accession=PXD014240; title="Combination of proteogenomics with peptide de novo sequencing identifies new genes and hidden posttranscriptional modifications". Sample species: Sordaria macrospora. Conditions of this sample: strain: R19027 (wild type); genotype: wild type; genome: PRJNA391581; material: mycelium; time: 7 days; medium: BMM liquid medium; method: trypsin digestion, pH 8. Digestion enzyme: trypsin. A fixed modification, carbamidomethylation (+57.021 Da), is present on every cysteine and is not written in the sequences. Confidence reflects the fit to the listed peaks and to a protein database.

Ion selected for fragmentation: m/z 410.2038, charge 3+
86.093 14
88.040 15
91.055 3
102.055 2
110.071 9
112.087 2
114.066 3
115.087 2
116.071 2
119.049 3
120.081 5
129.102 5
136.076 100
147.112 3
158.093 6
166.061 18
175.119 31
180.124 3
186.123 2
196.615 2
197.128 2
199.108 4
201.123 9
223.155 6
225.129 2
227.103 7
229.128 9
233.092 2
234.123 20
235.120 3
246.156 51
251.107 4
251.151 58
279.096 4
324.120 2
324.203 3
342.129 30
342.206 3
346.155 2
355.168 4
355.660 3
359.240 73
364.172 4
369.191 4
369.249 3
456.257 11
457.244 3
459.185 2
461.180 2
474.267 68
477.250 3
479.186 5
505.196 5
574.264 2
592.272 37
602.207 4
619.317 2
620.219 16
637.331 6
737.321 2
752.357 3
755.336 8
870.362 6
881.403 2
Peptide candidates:
  IHPEDYDLAR (99%)
Modified residues: none | Calculated monoisotopic mass: 1227.5884 Da | Precursor error: +1.0 ppm | Share of listed intensity explained: 82% | Bond coverage: 8 of 9 | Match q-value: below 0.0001 | Taxon: Sordaria macrospora | Neutral mass: 1227.590 Da
Peak annotations:
86.093 14 ?
88.040 15 immonium D
91.055 3 ?
102.055 2 immonium E
110.071 9 immonium H
112.087 2 immonium R-NH3
114.066 3 ?
115.087 2 ?
116.071 2 ?
119.049 3 ?
120.081 5 ?
129.102 5 ?
136.076 100 immonium Y
147.112 3 ?
158.093 6 y1-NH3
166.061 18 ?
175.119 31 y1
180.124 3 y3²⁺
186.123 2 ?
196.615 2 ?
197.128 2 ?
199.108 4 internal-PE-CO
201.123 9 ?
223.155 6 a2
225.129 2 ?
227.103 7 internal-PE
229.128 9 y2-NH3
233.092 2 ?
234.123 20 ?
235.120 3 internal-HP
246.156 51 y2
251.107 4 ?
251.151 58 b2
279.096 4 internal-DY
324.120 2 internal-PED-H2O
324.203 3 ?
342.129 30 internal-PED
342.206 3 ?
346.155 2 ?
355.168 4 ?
355.660 3 ?
359.240 73 y3
364.172 4 ?
369.191 4 ?
369.249 3 ?
456.257 11 y4-H2O
457.244 3 y4-NH3
459.185 2 ?
461.180 2 ?
474.267 68 y4
477.250 3 b4
479.186 5 internal-HPED
505.196 5 internal-PEDY
574.264 2 b5-H2O
592.272 37 b5
602.207 4 ?
619.317 2 y5-H2O
620.219 16 internal-PEDYD
637.331 6 y5
737.321 2 b6-H2O
752.357 3 y6
755.336 8 b6
870.362 6 b7
881.403 2 y7